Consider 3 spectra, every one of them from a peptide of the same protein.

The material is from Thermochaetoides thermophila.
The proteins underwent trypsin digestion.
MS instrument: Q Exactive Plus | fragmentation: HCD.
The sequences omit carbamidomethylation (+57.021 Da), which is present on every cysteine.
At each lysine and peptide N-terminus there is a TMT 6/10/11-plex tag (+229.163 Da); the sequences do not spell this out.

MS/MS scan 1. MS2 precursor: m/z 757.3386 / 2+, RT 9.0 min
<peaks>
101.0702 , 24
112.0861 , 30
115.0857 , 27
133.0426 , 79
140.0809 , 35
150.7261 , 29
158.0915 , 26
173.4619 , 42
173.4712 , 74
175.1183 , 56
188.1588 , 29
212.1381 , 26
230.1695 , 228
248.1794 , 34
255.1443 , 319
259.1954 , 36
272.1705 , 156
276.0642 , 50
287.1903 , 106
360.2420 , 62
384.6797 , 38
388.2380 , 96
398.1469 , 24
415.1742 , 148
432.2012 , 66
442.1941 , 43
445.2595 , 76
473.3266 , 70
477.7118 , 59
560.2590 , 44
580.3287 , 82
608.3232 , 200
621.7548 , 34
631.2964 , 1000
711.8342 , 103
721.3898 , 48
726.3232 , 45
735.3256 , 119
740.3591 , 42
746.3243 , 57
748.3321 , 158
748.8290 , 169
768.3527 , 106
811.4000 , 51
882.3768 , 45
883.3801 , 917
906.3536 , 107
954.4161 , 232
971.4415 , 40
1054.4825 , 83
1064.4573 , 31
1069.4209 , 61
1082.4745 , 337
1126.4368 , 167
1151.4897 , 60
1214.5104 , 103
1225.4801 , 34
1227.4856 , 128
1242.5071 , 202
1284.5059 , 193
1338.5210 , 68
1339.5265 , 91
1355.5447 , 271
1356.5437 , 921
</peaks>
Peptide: GTGYCDAQCPR (confidence 99%)
Assigned peaks: imm. Q = 101.0702, imm. R-NH3 = 112.0861, imm. C(cam) = 133.0426, y1-NH3 = 158.0915, y1 = 175.1183, tag ion = 230.1695, y2-NH3 = 255.1443, a1 = 259.1954, y2 = 272.1705, int. CD = 276.0642, b1 = 287.1903, a2 = 360.2420, b2 = 388.2380, y3-NH3 = 415.1742, y3 = 432.2012, b3 = 445.2595, y4 = 560.2590, a4 = 580.3287, b4 = 608.3232, y5 = 631.2964, a5 = 740.3591, y6 = 746.3243, parent-H2O^2+ = 748.3321, parent-NH3^2+ = 748.8290, b5 = 768.3527, b6 = 883.3801, y7 = 906.3536, b7 = 954.4161, a8 = 1054.4825, b8-H2O = 1064.4573, y8 = 1069.4209, b8 = 1082.4745, y9 = 1126.4368, a9 = 1214.5104, b9-NH3 = 1225.4801, y10 = 1227.4856, b9 = 1242.5071

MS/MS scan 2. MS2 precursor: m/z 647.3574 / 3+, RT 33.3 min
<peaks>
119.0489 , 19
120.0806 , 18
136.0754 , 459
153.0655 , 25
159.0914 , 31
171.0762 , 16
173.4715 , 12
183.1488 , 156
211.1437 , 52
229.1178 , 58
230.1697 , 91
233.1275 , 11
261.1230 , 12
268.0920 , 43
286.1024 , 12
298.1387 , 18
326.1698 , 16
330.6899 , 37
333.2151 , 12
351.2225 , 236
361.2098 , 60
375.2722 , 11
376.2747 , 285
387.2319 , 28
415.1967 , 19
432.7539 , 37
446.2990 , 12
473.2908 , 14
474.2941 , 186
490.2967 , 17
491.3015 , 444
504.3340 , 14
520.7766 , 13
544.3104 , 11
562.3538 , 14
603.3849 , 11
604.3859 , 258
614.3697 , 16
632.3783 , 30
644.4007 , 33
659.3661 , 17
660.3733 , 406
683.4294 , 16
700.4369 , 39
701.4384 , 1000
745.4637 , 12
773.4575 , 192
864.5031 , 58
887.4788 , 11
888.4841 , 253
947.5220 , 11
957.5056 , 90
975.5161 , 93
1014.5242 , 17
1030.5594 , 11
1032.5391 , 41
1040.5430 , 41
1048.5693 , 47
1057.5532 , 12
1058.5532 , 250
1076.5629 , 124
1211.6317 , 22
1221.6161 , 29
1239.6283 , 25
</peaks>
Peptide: MLWLDSTYPIDK (confidence 99%)
Assigned peaks: imm. Y = 136.0754, imm. W = 159.0914, int. PI-CO = 183.1488, int. PI = 211.1437, int. LD = 229.1178, tag ion = 230.1697, int. YP-CO = 233.1275, int. YP = 261.1230, int. PID = 326.1698, a1 = 333.2151, y4^2+ = 351.2225, b1 = 361.2098, y1 = 376.2747, int. WLD = 415.1967, y5^2+ = 432.7539, a2 = 446.2990, y2-H2O = 473.2908, b2 = 474.2941, y2 = 491.3015, y3 = 604.3859, a3 = 632.3783, b3 = 660.3733, y4-H2O = 683.4294, y4 = 701.4384, a4 = 745.4637, b4 = 773.4575, y5 = 864.5031, b5 = 888.4841, a6 = 947.5220, b6-H2O = 957.5056, b6 = 975.5161, a7 = 1048.5693, b7-H2O = 1058.5532, b7 = 1076.5629, a8 = 1211.6317, b8-H2O = 1221.6161, b8 = 1239.6283

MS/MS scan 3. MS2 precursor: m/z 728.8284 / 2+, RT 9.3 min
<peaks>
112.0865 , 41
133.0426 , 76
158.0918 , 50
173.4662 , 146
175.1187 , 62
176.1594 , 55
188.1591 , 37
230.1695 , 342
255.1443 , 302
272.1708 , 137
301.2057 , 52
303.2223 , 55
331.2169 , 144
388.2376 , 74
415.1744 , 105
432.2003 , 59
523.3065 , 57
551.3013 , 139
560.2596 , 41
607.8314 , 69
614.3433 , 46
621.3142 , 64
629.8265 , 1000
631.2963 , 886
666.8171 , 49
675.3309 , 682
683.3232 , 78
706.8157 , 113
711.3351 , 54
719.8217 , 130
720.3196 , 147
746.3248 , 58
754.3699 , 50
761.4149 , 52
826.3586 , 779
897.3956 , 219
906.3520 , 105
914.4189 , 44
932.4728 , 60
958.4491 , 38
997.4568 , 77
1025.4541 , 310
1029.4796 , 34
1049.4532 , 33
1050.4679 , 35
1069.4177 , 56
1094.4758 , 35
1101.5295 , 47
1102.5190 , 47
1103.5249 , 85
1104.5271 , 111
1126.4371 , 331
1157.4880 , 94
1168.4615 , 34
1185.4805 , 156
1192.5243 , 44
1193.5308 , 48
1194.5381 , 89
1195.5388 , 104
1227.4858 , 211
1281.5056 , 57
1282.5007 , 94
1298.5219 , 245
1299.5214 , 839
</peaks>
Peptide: TGYCDAQCPR (confidence 99%)
Assigned peaks: imm. R-NH3 = 112.0865, imm. C(cam) = 133.0426, y1-NH3 = 158.0918, y1 = 175.1187, tag ion = 230.1695, y2-NH3 = 255.1443, y2 = 272.1708, a1 = 303.2223, b1 = 331.2169, b2 = 388.2376, y3-NH3 = 415.1744, y3 = 432.2003, a3 = 523.3065, b3 = 551.3013, y4 = 560.2596, y5 = 631.2963, b4 = 711.3351, parent-H2O^2+ = 719.8217, parent-NH3^2+ = 720.3196, y6 = 746.3248, b5 = 826.3586, b6 = 897.3956, y7 = 906.3520, a7 = 997.4568, b7 = 1025.4541, y8 = 1069.4177, y9 = 1126.4371, a8 = 1157.4880, b8-NH3 = 1168.4615, b8 = 1185.4805

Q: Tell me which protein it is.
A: Glucanase (CTHT_0031000, G0S477, Chaetomium thermophilum).

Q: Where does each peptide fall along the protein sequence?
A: GTGYCDAQCPR (187-197), TGYCDAQCPR (188-197), MLWLDSTYPIDK (397-408).

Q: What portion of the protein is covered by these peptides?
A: Out of 530 residues, 23; that is 4%.